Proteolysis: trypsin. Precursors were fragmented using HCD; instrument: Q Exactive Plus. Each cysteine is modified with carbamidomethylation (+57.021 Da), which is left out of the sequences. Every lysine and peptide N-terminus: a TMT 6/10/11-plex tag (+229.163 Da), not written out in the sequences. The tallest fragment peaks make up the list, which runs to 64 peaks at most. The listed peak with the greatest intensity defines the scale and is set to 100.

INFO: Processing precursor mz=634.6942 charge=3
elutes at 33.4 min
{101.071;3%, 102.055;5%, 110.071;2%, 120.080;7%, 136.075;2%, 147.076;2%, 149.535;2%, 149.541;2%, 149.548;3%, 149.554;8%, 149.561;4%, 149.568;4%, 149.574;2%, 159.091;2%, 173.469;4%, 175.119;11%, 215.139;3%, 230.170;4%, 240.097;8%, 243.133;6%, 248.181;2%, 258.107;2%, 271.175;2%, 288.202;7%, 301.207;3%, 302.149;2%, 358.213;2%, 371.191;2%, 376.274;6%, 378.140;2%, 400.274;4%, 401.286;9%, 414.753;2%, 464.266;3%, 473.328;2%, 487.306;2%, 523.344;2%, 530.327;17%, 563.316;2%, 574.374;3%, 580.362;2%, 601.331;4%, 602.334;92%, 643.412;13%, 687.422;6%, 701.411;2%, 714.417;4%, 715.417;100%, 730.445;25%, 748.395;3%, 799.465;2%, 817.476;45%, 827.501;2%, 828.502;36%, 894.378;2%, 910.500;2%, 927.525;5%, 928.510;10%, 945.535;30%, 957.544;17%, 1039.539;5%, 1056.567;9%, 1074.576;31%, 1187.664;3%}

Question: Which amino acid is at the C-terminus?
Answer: Residue: arginine (R).

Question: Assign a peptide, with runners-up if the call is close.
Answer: AVSDIIEQSSIEILR
ID confidence: 0.99

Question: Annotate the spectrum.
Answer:
175.119  y1
288.202  y2
401.286  y3
530.327  y4
643.412  y5
730.445  y6
817.476  y7
945.535  y8
1074.576  y9
1187.664  y10
301.207  b1
400.274  b2
487.306  b3
602.334  b4
715.417  b5
828.502  b6
957.544  b7
271.175  y2-NH3
799.465  y7-H2O
927.525  y8-H2O
928.510  y8-NH3
464.266  y8-H2O^2
1056.567  y9-H2O
687.422  a5
215.139  int IE-CO
240.097  int EQ-H2O
243.133  int IE
258.107  int EQ
371.191  int IEQ
101.071  immonium Q
102.055  immonium E
230.170  cleaved tag

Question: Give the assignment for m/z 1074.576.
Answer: The ion y9 accounts for m/z 1074.576: the last 9 residues (EQSSIEILR), charge 1+.

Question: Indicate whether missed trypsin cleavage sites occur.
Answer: No missed sites.

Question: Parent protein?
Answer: Mitochondrial escape protein 2 (CTHT_0007450, G0RYP8, Chaetomium thermophilum), residues 592 to 606.